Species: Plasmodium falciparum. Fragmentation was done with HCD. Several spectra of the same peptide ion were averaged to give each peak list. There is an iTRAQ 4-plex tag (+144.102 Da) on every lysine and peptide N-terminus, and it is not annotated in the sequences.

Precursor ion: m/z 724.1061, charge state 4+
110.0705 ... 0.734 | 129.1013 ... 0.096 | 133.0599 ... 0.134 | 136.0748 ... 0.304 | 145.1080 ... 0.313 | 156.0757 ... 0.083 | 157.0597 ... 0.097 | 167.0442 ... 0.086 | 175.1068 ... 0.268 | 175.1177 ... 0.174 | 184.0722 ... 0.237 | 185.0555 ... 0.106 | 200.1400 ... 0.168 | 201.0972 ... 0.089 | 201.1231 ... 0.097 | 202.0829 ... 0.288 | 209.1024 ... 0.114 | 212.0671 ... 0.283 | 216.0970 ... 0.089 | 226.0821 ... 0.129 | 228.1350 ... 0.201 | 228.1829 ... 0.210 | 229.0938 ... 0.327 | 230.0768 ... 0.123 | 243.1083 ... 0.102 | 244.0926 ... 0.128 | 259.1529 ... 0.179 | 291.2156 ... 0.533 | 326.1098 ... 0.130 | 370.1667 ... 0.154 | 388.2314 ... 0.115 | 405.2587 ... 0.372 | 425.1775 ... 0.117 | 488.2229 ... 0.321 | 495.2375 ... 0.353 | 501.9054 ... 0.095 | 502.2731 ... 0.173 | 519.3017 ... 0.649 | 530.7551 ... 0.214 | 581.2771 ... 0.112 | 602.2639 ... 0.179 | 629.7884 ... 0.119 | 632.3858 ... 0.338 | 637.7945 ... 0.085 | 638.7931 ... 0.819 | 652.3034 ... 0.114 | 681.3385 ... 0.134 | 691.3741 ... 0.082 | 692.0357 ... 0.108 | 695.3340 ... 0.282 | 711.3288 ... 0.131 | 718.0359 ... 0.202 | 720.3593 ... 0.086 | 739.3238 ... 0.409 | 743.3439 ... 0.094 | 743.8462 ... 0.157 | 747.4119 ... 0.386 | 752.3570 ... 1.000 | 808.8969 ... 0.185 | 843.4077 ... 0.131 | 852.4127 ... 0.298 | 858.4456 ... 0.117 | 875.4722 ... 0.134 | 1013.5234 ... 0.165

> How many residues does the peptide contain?
23 residues in total.

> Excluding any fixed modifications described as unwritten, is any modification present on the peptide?
Negative.

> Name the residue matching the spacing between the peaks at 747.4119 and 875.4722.
The difference is 128.0603, which corresponds to glutamine (Q), residue mass 128.0586.

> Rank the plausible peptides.
1. NNDNHIHATDINISNSNQDINNK: 99%

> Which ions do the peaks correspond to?
291.2156 is y1, 405.2587 is y2, 519.3017 is y3, 632.3858 is y4, 747.4119 is y5, 875.4722 is y6, 681.3385 is y17(3+), 259.1529 is b1, 488.2229 is b3, 602.2639 is b4, 739.3238 is b5, 370.1667 is b5(2+), 852.4127 is b6, 495.2375 is b7(2+), 530.7551 is b8(2+), 581.2771 is b9(2+), 638.7931 is b10(2+), 695.3340 is b11(2+), 752.3570 is b12(2+), 501.9054 is b12(3+), 808.8969 is b13(2+), 388.2314 is y2-NH3, 502.2731 is y3-NH3, 858.4456 is y6-NH3, 629.7884 is b10-H2O(2+), 743.3439 is b12-H2O(2+), 743.8462 is b12-NH3(2+), 843.4077 is b14-H2O(2+), 711.3288 is a5, 184.0722 is int SN-H2O, 200.1400 is int IN-CO, 201.0972 is int NN-CO, 201.1231 is int IS, 202.0829 is int SN, 209.1024 is int HA, 216.0970 is int QD-CO, 228.1350 is int IN, 229.0938 is int NN, 230.0768 is int ND, 243.1083 is int NQ, 244.0926 is int QD, 425.1775 is int HATD, 110.0705 is H immonium, 145.1080 is intact tag

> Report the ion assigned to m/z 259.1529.
Ion b1 is the peak at m/z 259.1529: the first residue (N), charge 1+.

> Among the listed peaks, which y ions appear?
y1, y2, y3, y4, y5, y6 and y17.